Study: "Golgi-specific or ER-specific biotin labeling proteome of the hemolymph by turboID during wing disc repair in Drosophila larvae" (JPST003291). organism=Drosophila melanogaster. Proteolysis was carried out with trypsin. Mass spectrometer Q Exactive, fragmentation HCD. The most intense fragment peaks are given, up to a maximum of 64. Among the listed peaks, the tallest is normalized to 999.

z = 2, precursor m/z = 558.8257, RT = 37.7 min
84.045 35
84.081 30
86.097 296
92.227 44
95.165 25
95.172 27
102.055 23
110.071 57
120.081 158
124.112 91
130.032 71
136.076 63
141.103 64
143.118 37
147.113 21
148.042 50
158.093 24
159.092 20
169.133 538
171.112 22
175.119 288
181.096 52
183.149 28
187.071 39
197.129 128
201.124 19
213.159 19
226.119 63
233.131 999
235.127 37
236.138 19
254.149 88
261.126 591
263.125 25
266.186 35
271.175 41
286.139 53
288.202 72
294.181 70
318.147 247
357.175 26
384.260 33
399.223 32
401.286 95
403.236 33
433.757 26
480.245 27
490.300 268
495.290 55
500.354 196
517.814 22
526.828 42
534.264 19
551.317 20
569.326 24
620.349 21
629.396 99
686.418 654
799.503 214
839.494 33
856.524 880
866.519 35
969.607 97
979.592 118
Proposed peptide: M(+15.99)LGLGEVLIR
ID confidence: very strong, 99%
Formula: C49H89N13O14S
Calculated mass: 1115.6373 Da
Precursor error: -0.4 ppm
Share of listed intensity explained: 70%
From protein: Hemolectin (Hml, Q9U5D0)
Position in protein: 949-958
Protein's organism: Drosophila melanogaster
Residues whose order the peaks leave open: none
Ion assignments: Imm-E-18 = 84.045 | Imm-L/I = 86.097 | Imm-E = 102.055 | internal LG-28 = 143.118 | y1-17 = 158.093 | internal LG = 171.112 | y1 = 175.119 | internal GE = 187.071 | b2-64 = 197.129 | internal VL = 213.159 | a2 = 233.131 | b3-64 = 254.149 | b2 = 261.126 | y2-17 = 271.175 | internal GEV = 286.139 | y2 = 288.202 | b3 = 318.147 | internal GLGE = 357.175 | y3-17 = 384.260 | internal LGEV = 399.223 | y3 = 401.286 | y4 = 500.354 | precursor-64^2 = 526.828 | y5 = 629.396 | y6 = 686.418 | y7 = 799.503 | y8-17 = 839.494 | y8 = 856.524 | y9 = 969.607